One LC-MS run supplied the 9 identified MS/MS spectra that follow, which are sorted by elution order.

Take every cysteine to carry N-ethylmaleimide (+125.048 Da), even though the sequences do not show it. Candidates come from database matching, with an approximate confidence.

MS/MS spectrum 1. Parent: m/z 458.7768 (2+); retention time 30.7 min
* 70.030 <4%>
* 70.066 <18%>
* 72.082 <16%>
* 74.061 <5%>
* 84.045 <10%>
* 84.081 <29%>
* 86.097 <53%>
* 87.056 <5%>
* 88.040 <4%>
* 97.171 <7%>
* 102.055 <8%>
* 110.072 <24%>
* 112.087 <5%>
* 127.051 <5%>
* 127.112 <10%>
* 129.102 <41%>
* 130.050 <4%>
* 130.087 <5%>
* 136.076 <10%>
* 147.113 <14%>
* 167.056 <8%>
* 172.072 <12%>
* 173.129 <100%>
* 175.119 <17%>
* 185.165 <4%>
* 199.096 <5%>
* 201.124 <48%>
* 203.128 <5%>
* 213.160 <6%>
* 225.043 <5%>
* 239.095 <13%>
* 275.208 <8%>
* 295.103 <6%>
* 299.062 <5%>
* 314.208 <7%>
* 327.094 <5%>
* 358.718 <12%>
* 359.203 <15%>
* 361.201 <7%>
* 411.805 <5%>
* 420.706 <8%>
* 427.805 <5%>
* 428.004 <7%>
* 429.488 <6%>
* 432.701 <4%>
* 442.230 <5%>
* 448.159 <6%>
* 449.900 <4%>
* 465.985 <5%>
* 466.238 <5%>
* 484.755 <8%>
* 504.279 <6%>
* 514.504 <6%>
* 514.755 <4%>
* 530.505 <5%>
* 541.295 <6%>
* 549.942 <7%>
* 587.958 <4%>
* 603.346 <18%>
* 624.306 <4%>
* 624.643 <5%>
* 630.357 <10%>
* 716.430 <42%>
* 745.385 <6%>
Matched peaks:
173.129,a2+
86.097,imm. L/I
201.124,b2+
716.430,y6+
129.102,y1-H2O+
84.081,imm. K-NH3
603.346,y5+
72.082,imm. V
147.113,y1+
358.718,y6++
275.208,y2+
314.208,b3+
504.279,y4+
213.160,internal-LV
130.087,y1-NH3+
87.056,imm. N
442.230,internal-LVND
88.040,imm. D
185.165,internal-LV-CO
Likeliest peptide: SILVNDKK - 0.95
Formula: C40H73N11O13
Order taken from the database: S1-I2, N5-D6

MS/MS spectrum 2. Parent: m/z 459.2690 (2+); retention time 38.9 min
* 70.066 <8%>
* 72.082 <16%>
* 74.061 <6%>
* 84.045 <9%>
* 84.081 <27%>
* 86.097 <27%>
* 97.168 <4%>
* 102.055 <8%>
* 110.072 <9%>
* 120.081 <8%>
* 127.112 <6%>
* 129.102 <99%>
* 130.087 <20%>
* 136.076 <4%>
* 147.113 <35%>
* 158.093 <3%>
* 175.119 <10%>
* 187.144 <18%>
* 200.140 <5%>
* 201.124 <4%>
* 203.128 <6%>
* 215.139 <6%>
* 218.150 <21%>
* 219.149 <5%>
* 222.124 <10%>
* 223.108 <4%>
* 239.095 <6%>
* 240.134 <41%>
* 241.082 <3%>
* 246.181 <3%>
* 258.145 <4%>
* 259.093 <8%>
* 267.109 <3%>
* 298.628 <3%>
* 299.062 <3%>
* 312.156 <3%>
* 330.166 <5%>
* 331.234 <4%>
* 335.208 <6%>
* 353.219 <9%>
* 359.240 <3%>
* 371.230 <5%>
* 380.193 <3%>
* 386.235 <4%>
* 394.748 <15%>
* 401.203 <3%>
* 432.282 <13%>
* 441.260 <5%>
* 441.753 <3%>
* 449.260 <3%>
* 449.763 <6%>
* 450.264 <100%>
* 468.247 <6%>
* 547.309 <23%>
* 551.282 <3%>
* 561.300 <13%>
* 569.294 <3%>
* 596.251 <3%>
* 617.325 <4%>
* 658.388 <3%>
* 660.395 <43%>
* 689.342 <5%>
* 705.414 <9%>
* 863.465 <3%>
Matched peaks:
450.264,parent-H2O++
129.102,y1-H2O+
660.395,y6+
240.134,b2-H2O+
147.113,y1+
86.097,imm. L/I
84.081,imm. K-NH3
547.309,y5+
218.150,y2+
130.087,y1-NH3+
187.144,internal-TL-CO
394.748,y7++
432.282,y4+
353.219,b3-H2O+
84.045,imm. E-H2O
102.055,a1+
215.139,internal-TL
468.247,b4-H2O+
74.061,imm. T
371.230,b3+
330.166,internal-LDT
200.140,y2-H2O+
386.235,y7-NH3++
331.234,y3+
201.124,y2-NH3+
258.145,b2+
569.294,b5-H2O+
401.203,internal-DTLA
312.156,internal-LDT-H2O
Likeliest peptide: EKLDTLAK - 0.99
Formula: C40H72N10O14
Order taken from the database: none

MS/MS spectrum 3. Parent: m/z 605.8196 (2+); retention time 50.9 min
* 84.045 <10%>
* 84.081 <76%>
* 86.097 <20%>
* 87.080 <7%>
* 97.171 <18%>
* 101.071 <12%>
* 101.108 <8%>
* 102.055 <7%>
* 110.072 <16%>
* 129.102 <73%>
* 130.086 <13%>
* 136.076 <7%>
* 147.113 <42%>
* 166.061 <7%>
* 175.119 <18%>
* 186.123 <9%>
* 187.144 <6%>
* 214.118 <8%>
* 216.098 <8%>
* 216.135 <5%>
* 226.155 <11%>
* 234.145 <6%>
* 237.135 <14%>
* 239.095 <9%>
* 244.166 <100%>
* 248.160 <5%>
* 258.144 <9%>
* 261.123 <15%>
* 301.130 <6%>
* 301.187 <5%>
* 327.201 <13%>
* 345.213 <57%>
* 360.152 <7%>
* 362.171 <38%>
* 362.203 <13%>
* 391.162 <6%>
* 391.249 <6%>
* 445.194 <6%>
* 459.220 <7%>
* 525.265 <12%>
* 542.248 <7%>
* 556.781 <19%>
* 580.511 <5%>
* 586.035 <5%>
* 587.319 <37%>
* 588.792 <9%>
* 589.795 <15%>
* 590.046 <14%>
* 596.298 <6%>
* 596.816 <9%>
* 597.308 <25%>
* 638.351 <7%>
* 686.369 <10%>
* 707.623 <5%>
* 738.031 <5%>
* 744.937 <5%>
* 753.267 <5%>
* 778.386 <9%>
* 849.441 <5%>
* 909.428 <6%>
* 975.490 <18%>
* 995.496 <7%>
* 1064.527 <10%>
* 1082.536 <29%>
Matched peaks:
84.081,imm. K-NH3
129.102,y1-H2O+
147.113,y1+
1082.536,y9+
597.308,parent-NH3++
86.097,imm. L/I
130.086,y1-NH3+
362.203,y3+
101.071,imm. Q
525.265,y4+
84.045,imm. E-H2O
686.369,b6+
1064.527,b9+
596.816,parent-H2O++
258.144,y2-NH3+
101.108,a1+
136.076,imm. Y
102.055,imm. E
995.496,y8+
638.351,y5+
445.194,internal-SDEL
849.441,b7+
216.135,b2+
Likeliest peptide: KSDELIYSQK - 0.99
Formula: C53H87N13O19
Order taken from the database: D3-L5, S8-Q9

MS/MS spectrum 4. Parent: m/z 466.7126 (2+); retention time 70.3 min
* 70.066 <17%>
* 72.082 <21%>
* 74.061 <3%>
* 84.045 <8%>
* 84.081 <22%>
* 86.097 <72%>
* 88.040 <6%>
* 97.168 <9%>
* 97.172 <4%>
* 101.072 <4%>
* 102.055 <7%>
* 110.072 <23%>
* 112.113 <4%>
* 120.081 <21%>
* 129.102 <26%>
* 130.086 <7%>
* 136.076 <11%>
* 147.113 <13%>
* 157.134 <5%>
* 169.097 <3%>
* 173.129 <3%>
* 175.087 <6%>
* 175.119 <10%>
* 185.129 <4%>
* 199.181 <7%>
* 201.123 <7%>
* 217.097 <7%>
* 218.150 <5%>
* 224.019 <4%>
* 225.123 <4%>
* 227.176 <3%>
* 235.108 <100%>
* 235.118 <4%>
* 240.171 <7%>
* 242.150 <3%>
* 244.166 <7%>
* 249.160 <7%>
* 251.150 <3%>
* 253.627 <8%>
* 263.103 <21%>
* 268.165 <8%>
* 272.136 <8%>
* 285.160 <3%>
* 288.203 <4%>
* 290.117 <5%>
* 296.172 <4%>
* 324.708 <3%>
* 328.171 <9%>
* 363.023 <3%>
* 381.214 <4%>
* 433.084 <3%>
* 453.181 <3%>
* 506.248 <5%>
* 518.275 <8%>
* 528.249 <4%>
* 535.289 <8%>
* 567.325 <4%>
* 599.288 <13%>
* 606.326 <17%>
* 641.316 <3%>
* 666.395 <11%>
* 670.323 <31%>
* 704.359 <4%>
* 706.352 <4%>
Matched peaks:
235.108,a2+
670.323,y6+
129.102,y1-H2O+
84.081,imm. K-NH3
263.103,b2+
120.081,imm. F
606.326,y6-CH4SO+
599.288,y5+
147.113,y1+
136.076,imm. Y
535.289,y5-CH4SO+
201.123,y2-NH3+
130.086,y1-NH3+
88.040,a1+
218.150,y2+
290.117,internal-AAM(ox)
381.214,y3+
528.249,y4+
453.181,internal-AAM(ox)Y
Likeliest peptide: DFAAM(ox)YAK - 0.99
Formula: C42H61N9O13S
Order taken from the database: D1-F2

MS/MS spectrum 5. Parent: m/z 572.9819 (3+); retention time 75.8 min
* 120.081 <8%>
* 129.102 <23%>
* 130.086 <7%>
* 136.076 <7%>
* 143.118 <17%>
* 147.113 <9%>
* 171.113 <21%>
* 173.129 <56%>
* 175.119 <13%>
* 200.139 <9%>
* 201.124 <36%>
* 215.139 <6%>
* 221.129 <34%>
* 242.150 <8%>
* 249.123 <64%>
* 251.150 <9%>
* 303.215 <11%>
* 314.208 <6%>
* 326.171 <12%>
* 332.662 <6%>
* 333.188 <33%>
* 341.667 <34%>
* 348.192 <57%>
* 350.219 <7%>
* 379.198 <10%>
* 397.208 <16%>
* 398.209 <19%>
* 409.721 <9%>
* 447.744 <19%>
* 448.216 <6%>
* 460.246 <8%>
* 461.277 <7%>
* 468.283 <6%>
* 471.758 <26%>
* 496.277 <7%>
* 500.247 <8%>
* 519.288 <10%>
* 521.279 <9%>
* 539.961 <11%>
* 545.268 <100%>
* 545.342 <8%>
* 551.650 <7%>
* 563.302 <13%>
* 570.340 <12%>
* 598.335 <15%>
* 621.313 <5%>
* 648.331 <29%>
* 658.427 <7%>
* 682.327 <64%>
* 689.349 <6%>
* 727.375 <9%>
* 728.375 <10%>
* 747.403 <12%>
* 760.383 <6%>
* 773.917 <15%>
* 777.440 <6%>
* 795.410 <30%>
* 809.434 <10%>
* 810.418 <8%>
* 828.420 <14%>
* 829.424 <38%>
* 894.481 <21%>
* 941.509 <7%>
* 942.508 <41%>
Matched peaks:
129.102,y1-H2O+
171.113,b2+
143.118,a2+
773.917,y12++
303.215,y2+
539.961,y13+++
809.434,y13++
200.139,y3-NH3++
147.113,y1+
545.342,y4+
658.427,y5+
551.650,parent-CH4SO+++
130.086,y1-NH3+
777.440,y13-CH4SO++
Likeliest peptide: VAM(ox)QKVEQEIELRK - 0.90
Formula: C73H129N21O24S
Order taken from the database: M3-E9, E11-L12
Probably co-isolated: TFVIHPDTGR/2 at m/z 571.80, with y1+ 175.119, b2+ 249.123, y3+ 333.188, b3+ 348.192, y4+ 448.216, b4+ 461.277, y5+ 545.268, b5+ 598.335, y6+ 682.327, y7+ 795.410, b7+ 810.418, y8+ 894.481

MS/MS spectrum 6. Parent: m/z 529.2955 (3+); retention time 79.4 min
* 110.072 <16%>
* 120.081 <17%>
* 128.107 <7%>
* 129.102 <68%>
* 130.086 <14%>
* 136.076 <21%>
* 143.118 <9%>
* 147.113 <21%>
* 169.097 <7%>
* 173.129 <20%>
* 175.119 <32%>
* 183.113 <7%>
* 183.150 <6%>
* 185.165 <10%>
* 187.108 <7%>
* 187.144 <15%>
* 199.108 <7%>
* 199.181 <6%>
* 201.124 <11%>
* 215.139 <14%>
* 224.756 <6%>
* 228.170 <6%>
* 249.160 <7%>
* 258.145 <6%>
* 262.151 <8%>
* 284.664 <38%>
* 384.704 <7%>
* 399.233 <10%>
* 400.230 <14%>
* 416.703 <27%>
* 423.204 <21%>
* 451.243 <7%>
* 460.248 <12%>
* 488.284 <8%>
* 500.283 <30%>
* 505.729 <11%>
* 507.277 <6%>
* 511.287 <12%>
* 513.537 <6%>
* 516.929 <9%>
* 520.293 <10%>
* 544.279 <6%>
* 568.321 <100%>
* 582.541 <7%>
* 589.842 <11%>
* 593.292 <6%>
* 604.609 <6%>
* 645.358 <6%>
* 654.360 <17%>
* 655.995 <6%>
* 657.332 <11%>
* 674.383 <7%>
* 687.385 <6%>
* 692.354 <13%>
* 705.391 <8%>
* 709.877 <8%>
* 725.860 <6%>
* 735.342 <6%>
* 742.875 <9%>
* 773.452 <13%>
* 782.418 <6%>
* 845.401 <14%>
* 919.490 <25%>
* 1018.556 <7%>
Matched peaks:
568.321,y5+
284.664,y5++
175.119,y1+
919.490,b9+
400.230,y3+
460.248,b9++
705.391,b7+
451.243,b9-H2O++
1018.556,b10+
687.385,b7-H2O+
782.418,y7+
593.292,internal-PPPSVD
Likeliest peptide: KPTPPPSVDVPAPQR - 0.90
Formula: C71H116N20O21
Order taken from the database: K1-S7, P11-A12, P13-Q14

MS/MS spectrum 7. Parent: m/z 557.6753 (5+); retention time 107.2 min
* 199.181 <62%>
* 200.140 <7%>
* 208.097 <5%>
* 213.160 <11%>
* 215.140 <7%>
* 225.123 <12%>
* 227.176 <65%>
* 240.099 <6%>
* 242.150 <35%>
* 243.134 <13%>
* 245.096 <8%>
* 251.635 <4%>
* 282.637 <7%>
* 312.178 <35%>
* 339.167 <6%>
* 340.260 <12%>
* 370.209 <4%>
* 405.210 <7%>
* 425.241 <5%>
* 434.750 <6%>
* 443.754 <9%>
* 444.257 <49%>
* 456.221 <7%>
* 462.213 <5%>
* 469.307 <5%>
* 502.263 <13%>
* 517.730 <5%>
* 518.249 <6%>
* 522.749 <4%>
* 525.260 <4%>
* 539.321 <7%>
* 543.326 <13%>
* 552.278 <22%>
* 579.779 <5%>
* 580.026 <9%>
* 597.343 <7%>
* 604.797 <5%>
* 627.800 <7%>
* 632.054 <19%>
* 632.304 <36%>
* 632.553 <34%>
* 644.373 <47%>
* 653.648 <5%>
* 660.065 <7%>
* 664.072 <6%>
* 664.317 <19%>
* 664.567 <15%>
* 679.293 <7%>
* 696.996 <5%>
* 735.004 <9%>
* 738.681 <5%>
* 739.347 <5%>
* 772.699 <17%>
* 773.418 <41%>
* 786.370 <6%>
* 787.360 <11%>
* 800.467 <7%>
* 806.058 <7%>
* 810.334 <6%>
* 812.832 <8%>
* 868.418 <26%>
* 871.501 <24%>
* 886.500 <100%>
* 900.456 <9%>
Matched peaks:
312.178,y2+
242.150,b2+
772.699,y19+++
225.123,b2-NH3+
735.004,y18+++
282.637,y4++
679.293,y5+
810.334,y6+
653.648,y16+++
462.213,y7++
517.730,y8-H2O++
370.209,b3+
Likeliest peptide: LQQVLDEHSKLQNAQELMDHDHR - 0.90
Formula: C116H186N38O40S
Order taken from the database: L1-Q2, D6-E7, H8-E16, H20-D21, H22-R23

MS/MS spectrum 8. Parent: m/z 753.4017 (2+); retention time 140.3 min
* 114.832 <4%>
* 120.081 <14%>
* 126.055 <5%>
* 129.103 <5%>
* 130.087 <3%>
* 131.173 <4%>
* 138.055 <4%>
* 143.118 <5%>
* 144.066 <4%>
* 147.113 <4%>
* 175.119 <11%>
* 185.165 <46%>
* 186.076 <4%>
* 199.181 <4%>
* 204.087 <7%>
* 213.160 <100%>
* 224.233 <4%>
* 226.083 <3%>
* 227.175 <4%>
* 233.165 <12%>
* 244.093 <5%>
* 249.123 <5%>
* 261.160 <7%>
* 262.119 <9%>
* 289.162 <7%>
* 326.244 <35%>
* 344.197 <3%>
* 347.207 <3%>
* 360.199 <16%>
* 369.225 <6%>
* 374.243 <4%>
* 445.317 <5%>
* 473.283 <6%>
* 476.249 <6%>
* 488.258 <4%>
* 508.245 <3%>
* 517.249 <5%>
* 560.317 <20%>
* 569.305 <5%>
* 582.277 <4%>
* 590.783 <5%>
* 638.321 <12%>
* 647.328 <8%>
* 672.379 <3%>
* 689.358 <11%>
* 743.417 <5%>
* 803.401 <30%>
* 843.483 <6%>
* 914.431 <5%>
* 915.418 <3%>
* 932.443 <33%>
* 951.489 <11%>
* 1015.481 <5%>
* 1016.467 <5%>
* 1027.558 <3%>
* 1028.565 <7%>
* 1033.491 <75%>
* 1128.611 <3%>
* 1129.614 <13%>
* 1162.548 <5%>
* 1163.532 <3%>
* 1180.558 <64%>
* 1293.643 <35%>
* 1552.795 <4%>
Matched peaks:
213.160,b2+
1033.491,y9+
1180.558,y10+
185.165,a2+
1293.643,y11+
326.244,b3+
932.443,y8+
803.401,y7+
560.317,y5+
360.199,y3+
120.081,imm. F
638.321,y11-H2O++
233.165,internal-LF-CO
689.358,y6+
175.119,y1+
647.328,y11++
289.162,y2+
261.160,internal-LF
473.283,y4+
249.123,internal-FT
244.093,internal-EN
1015.481,y9-H2O+
1162.548,y10-H2O+
517.249,y9++
914.431,y8-H2O+
590.783,y10++
1016.467,y9-NH3+
374.243,internal-LLF
199.181,internal-LL-CO
227.175,internal-LL
508.245,y9-H2O++
915.418,y8-NH3+
1163.532,y10-NH3+
226.083,internal-EN-H2O
Likeliest peptide: VLLFTENESIANR - 0.99
Formula: C66H108N18O22
Order taken from the database: V1-L2
Probably co-isolated: GFGITGQVALAAGGGAR/2 at m/z 751.90, with b3+ 262.119, b5+ 476.249, y6+ 488.258, y8+ 672.379, y9+ 743.417, y12+ 1027.558, y13+ 1128.611

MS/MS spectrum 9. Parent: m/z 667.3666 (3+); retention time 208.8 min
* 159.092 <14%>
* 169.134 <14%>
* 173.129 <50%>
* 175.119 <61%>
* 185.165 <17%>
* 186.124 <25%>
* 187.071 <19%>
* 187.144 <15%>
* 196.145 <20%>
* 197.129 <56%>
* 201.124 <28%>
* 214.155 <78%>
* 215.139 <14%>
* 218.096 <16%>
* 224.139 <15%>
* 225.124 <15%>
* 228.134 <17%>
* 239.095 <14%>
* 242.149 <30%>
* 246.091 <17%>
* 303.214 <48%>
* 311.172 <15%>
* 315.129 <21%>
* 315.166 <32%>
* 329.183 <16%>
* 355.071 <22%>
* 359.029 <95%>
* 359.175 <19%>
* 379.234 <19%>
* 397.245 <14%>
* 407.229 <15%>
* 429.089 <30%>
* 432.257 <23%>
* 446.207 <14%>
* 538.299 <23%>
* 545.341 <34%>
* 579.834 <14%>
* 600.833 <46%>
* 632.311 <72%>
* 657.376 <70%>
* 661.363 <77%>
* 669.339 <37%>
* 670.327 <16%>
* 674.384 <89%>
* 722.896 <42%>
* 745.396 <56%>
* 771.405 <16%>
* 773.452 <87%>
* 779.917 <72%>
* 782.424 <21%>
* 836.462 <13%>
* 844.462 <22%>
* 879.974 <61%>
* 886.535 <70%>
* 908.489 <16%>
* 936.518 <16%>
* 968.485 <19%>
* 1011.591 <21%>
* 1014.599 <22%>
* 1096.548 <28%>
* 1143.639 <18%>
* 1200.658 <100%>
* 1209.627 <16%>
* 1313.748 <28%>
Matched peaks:
1200.658,y10+
674.384,y5+
773.452,y6+
214.155,a2+
661.363,parent-H2O+++
779.917,y13++
657.376,y11++
886.535,y7+
175.119,y1+
879.974,y15++
173.129,internal-LS-CO
303.214,y2+
600.833,y10++
722.896,y12++
669.339,b6-H2O+
545.341,y4+
315.166,internal-SIN
242.149,b2+
1096.548,b10-H2O+
1313.748,y11+
201.124,internal-LS
432.257,y3+
538.299,b5-H2O+
1014.599,y8+
782.424,b7-H2O+
315.129,internal-GEQ
187.071,internal-GE
968.485,b9-H2O+
359.175,internal-INM
1143.639,y9+
246.091,internal-NM
228.134,internal-IN
670.327,b6-NH3+
218.096,internal-NM-CO
936.518,y16++
329.183,b3+
1209.627,b11-H2O+
771.405,y13-NH3++
311.172,b3-H2O+
225.124,b2-NH3+
224.139,b2-H2O+
446.207,internal-SINM
836.462,y14++
Likeliest peptide: QLSINMLGEQLVELEKR - 0.99
Formula: C86H150N24O28S
Order taken from the database: none

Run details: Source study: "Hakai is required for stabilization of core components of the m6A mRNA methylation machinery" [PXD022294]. The sample is from Drosophila melanogaster. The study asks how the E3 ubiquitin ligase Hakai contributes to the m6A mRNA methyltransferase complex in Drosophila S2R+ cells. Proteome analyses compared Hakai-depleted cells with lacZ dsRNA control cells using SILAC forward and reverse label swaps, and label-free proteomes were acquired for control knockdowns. Proteins were digested with trypsin. How were the spectra acquired? On Q Exactive Plus, using HCD.